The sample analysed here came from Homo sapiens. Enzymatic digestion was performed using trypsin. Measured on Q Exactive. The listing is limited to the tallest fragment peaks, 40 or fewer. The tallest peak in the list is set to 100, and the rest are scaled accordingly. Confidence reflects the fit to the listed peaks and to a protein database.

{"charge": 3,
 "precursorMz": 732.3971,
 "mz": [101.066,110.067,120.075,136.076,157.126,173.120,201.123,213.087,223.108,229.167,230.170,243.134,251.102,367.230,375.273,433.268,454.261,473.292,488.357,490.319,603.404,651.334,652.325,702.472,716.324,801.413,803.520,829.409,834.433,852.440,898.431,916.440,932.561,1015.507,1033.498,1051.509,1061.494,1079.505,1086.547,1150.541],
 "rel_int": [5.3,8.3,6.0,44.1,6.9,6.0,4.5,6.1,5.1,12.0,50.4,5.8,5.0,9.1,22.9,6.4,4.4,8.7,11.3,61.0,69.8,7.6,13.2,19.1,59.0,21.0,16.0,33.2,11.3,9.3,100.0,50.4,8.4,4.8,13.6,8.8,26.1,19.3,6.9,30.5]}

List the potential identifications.
1. [TMT6plex]-HSM[Oxidation]DLSYALETVLNK[TMT6plex] (confidence 0.99)

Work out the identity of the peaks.
immonium Y (136.076), int(LS) (201.123), int(SY-CO) (223.108), cleaved tag (230.170), int(LE) (243.134), int(SY) (251.102), b1 (367.230), b2 (454.261), y2-NH3 (473.292), y2 (490.319), y3 (603.404), b4-CH4SO (652.325), y4 (702.472), b4 (716.324), a5 (801.413), y5 (803.520), b5 (829.409), b6-CH4SO (852.440), b6-H2O (898.431), b6 (916.440), y6 (932.561), b7-CH4SO (1015.507), a7 (1051.509), b7-H2O (1061.494), b7 (1079.505), b8-CH4SO (1086.547), b8 (1150.541)